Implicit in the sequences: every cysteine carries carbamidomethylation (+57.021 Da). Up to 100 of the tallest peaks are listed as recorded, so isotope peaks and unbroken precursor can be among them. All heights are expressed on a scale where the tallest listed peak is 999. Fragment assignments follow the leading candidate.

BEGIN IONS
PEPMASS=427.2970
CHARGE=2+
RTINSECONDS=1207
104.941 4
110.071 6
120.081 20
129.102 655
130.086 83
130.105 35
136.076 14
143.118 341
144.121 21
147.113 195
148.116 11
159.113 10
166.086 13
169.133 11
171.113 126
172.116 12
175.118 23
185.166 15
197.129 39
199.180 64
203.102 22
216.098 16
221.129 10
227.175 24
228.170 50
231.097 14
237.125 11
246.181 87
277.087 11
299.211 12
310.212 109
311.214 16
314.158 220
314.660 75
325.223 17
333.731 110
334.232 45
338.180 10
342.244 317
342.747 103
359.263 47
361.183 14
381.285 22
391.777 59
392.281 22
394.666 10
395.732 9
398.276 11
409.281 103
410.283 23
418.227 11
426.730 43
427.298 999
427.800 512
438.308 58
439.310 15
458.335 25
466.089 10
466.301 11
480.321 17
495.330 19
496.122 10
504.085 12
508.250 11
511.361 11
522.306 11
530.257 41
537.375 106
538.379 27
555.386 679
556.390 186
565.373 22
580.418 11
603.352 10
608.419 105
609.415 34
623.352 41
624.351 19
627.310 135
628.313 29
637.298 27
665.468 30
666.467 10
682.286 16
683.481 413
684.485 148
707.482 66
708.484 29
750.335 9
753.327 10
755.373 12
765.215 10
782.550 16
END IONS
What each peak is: precursor^2 427.298; y(5) 555.386; y(1)-H2O 129.102; precursor^2 iso1 427.800; y(6) 683.481; a(2) 143.118; y(6)^2 342.244; y(1) 147.113; y(5) iso1 556.390; y(6) iso1 684.485; b(2) 171.113; y(6)-NH3^2 333.731; internal-PVL 310.212; b(6) 608.419; y(6)^2 iso1 342.747; internal-PVLV 409.281; y(2) 246.181; y(1)-NH3 130.086; b(7) 707.482; y(7)^2 391.777; internal-KPVL 438.308; y(2)-H2O 228.170; y(3) 359.263; y(6)-NH3^2 iso1 334.232; internal-PV 197.129; y(1)-H2O iso1 130.105; b(7) iso1 708.484; y(4) 458.335; internal-PVLV iso1 410.283; y(7)^2 iso1 392.281; a(2) iso1 144.121; b(5) 495.330; internal-VKP 325.223; internal-PVL iso1 311.214; y(7) 782.550; internal-KPVL iso1 439.310; b(3) 299.211; b(2) iso1 172.116; internal-PV-CO 169.133; y(1) iso1 148.116; a(6) 580.418
First choice: AVKPVLVK
Chance of being right: 99%
Could also be: n/a
Mods: none
Molecular formula: C41H76N10O9
Monoisotopic mass: 852.5797 Da
Error: -0.3 ppm
Share of listed intensity explained: 81%
Bond coverage: 7 of 7

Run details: Recorded for this sample: run type: standard. Precursors were fragmented using HCD. The peptides are synthetic standards.